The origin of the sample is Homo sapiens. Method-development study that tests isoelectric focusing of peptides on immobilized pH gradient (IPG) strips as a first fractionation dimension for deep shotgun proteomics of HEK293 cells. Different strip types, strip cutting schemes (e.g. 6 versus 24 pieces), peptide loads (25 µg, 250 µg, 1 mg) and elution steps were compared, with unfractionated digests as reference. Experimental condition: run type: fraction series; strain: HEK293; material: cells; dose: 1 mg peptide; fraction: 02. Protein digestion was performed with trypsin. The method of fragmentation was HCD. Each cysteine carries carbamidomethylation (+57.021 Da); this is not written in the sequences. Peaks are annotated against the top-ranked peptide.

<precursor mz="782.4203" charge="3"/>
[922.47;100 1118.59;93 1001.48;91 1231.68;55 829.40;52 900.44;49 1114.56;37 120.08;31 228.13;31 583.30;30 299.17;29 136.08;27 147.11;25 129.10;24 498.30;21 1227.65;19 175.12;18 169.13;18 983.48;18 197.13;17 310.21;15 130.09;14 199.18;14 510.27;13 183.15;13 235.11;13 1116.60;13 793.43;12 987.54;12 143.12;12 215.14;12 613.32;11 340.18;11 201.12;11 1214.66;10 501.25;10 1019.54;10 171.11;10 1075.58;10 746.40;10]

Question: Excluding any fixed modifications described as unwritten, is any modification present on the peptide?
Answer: Yes. Present: carbamylation on the N-terminus.

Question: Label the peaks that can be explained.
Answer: 120.08 is F immonium, 129.10 is y1-H2O, 130.09 is y1-NH3, 147.11 is y1, 169.13 is int(PV-CO), 197.13 is int(PV), 215.14 is int(IT), 228.13 is b2, 299.17 is b3, 310.21 is int(PVL), 340.18 is int(PIE), 498.30 is y4, 501.25 is y9^2+, 510.27 is b9^2+, 583.30 is b5, 613.32 is y5, 793.43 is b7, 829.40 is y7, 900.44 is y8, 922.47 is b8, 983.48 is y9-H2O, 1001.48 is y9, 1114.56 is y10, 1118.59 is b10, 1227.65 is y11, 1231.68 is b11

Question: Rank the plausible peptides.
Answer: {"[Carbamyl]-ALAFHPIEPVLITASEDHTLK": 0.99}

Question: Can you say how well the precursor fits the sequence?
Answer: Referenced to the computed m/z of 782.4215, the error is -1.5 ppm.

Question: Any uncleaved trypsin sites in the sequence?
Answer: None.